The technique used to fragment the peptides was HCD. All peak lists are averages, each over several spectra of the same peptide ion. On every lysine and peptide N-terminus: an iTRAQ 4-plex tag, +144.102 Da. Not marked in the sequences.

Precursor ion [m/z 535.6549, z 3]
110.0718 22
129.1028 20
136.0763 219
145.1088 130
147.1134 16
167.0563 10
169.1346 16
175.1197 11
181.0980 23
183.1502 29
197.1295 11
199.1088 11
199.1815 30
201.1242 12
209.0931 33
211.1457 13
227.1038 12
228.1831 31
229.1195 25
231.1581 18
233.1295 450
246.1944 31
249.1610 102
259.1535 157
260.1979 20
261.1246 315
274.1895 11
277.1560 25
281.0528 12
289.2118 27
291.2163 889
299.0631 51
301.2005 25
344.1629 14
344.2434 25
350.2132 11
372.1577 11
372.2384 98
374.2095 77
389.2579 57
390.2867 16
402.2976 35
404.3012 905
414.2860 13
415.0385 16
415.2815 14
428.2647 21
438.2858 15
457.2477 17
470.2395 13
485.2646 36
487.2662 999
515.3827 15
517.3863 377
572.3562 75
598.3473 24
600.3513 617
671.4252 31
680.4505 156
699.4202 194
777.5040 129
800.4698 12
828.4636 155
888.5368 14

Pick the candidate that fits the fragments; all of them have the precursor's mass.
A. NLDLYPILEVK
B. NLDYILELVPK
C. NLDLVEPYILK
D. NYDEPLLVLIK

Pick C, NLDLVEPYILK.

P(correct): 0.99
Annotated peaks:
b3 487.2662
y2 404.3012
y1 291.2163
b4 600.3513
int PY-CO 233.1295
y3 517.3863
int PY 261.1246
imm Y 136.0763
b5 699.4202
b1 259.1535
y4 680.4505
b6 828.4636
intact tag 145.1088
y5 777.5040
int YI-CO 249.1610
b2 372.2384
int PYI 374.2095
a4 572.3562
y5^2+ 389.2579
int EP-H2O 209.0931
a5 671.4252
int YI 277.1560
int LD 229.1195
a2 344.2434
a1 231.1581
y6-H2O 888.5368
b3-NH3 470.2395
int EP 227.1038
int LD-CO 201.1242
a6 800.4698
int EP-CO 199.1088
y1-NH3 274.1895